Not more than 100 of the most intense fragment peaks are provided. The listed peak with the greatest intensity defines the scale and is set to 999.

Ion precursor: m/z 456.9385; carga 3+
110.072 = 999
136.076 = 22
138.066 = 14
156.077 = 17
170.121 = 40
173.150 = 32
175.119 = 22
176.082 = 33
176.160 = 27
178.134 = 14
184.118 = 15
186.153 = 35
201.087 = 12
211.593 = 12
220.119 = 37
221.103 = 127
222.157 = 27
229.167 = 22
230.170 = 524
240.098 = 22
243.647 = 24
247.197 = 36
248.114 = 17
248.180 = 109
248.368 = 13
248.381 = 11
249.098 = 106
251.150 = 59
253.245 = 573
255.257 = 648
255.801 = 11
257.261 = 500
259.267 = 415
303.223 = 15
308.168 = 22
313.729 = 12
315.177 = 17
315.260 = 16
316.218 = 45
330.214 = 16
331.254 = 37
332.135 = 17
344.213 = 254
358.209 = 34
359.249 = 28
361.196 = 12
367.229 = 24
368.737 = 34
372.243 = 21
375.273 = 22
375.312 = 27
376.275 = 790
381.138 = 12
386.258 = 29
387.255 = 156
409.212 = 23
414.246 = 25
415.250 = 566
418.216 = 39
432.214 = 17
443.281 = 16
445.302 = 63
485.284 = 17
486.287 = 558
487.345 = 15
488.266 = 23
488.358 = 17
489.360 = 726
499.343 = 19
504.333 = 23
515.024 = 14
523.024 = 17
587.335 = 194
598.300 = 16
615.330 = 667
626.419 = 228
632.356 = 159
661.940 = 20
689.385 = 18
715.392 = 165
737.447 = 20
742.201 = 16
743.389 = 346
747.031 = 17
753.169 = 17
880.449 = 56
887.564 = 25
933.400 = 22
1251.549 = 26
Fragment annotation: y1 (376.275), y2 (489.360), y3 (626.419), b1 (344.213), b2 (415.250), b3 (486.287), b4 (615.330), b5 (743.389), b6 (880.449), y1-NH3 (359.249), y4-NH3 (737.447), b4-NH3 (598.300), b6-NH3^2 (432.214), b7-H2O^2 (488.266), a1 (316.218), a2 (387.255), a4 (587.335), a5 (715.392), internal AE (201.087), internal HL (251.150), imm H (110.072), whole tag (230.170)
First choice: [TMT6plex]-NAAEQHLK[TMT6plex]
Reliability: 0.99
Close rivals: -
Formula: C54[13C]8H103N15[15N]2O17; Calculated mass: 1367.7927 Da; Taxon: Pisum sativum; Termini: one end was not made by the enzyme; Residues the ladder does not order: none

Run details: Material from Lathyrus oleraceus subsp. oleraceus was analysed. Sample conditions: material: seed protein isolate. The enzyme used for digestion was trypsin. Tandem mass spectra were obtained on Q Exactive.